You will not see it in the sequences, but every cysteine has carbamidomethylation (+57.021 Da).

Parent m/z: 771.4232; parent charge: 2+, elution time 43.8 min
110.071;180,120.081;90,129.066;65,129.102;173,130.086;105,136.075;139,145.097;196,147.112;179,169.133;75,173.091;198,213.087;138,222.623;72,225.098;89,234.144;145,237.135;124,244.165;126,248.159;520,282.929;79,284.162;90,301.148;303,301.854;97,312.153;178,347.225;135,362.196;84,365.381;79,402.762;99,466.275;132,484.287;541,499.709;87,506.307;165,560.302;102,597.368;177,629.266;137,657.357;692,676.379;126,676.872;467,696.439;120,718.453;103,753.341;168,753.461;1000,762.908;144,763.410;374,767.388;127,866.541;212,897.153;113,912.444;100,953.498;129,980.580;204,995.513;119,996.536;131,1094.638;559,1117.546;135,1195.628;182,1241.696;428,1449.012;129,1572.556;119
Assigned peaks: {"147.112": "y1 +K", "248.159": "y2 +T", "347.225": "y3 +V", "484.287": "y4 +H", "597.368": "y5 +L", "696.439": "y6 +V", "753.461": "y7 +G", "866.541": "y8 +L", "980.580": "y9 +N", "1094.638": "y10 +N", "1241.696": "y11 +F", "173.091": "b2 +TA", "301.148": "b3 +Q", "1195.628": "b11", "129.102": "y1-H2O", "130.086": "y1-NH3", "466.275": "y4-H2O", "676.379": "y12-H2O^2", "676.872": "y12-NH3^2", "145.097": "a2", "762.908": "prec-NH3^2", "237.135": "int. HV", "110.071": "imm(H)", "120.081": "imm(F)"}
Sequence: TAQFNNLGVLHVTK (high, 99%)
PTMs: none
Molecular formula: C69H112N20O20
Share of listed intensity explained: 59%
Cleavages seen: 12 of 13
Source protein: Nuclear factor NF-kappa-B p100 subunit (NFKB2, Q00653)
Position in protein: 130-143
Measured neutral mass: 1540.832 Da
Order not fixed by the main ion series: T1-A2

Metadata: Species sampled: Homo sapiens. Dissociation method: HCD.